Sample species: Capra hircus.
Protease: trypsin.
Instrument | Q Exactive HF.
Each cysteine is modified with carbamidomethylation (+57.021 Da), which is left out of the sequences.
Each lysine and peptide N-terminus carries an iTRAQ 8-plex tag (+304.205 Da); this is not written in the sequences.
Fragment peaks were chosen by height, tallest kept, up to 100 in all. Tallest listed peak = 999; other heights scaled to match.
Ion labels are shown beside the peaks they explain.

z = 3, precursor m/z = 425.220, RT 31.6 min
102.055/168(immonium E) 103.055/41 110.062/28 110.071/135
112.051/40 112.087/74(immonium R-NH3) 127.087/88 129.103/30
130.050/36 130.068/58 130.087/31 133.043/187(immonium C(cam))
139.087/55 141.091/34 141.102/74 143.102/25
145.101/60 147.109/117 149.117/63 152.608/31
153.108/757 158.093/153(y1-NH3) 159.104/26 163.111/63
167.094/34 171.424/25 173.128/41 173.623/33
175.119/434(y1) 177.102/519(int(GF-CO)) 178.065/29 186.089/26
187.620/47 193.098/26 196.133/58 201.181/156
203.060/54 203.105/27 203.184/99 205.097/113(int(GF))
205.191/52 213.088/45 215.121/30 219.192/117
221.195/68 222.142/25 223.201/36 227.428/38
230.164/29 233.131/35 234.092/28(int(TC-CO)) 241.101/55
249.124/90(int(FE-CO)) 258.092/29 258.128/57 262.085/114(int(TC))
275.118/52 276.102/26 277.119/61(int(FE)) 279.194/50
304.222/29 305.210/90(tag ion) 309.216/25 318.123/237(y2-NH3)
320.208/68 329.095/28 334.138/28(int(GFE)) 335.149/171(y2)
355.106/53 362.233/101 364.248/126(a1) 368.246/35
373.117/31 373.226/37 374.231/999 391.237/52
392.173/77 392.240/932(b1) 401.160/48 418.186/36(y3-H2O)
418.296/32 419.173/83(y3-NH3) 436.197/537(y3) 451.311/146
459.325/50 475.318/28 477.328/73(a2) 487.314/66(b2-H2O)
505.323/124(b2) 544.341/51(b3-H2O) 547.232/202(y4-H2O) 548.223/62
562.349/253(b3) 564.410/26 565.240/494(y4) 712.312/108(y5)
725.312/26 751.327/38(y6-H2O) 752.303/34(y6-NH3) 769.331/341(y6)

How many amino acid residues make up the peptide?
It contains 8 residues.

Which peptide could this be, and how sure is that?
SIGFETCR, probability 0.99

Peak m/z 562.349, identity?
m/z 562.349 represents b3, namely the first 3 residues (SIG), charge 1+.